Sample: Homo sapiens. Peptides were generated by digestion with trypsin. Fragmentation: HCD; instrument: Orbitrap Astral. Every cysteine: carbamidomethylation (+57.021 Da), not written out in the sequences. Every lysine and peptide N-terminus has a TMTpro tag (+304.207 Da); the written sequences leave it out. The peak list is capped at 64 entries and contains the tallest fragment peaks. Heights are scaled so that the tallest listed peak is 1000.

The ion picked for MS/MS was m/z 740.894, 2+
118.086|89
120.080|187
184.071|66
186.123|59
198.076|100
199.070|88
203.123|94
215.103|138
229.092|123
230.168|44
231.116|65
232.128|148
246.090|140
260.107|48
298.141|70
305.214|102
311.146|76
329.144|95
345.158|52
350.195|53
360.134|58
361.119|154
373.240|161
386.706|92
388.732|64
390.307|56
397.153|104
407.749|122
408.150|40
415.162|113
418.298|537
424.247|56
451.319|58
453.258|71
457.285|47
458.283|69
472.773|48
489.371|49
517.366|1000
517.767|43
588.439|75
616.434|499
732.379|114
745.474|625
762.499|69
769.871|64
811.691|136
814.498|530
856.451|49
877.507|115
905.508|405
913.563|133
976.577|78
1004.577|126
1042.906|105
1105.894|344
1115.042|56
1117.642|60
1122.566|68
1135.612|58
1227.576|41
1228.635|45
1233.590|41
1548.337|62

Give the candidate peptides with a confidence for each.
1. LVVECVMNNV (0.99)

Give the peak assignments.
118.086 (y1), 203.123 (VM-CO internal), 215.103 (y2-NH3), 229.092 (NN internal), 231.116 (VM internal), 232.128 (y2), 246.090 (MN internal), 260.107 (CV internal), 305.214 (intact tag), 329.144 (y3-NH3), 345.158 (VMN internal), 360.134 (MNN internal), 390.307 (a1), 418.298 (b1), 489.371 (a2), 517.366 (b2), 588.439 (a3), 616.434 (b3), 732.379 (precursor-NH3 2+), 745.474 (b4), 877.507 (a5), 905.508 (b5), 976.577 (a6), 1004.577 (b6), 1135.612 (b7)

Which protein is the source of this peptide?
Fatty acid-binding protein 5 (FABP5, Q01469), residues 116 to 125.

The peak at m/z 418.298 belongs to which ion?
The identity of the m/z 418.298 peak is b1: the first residue (L), charge 1+.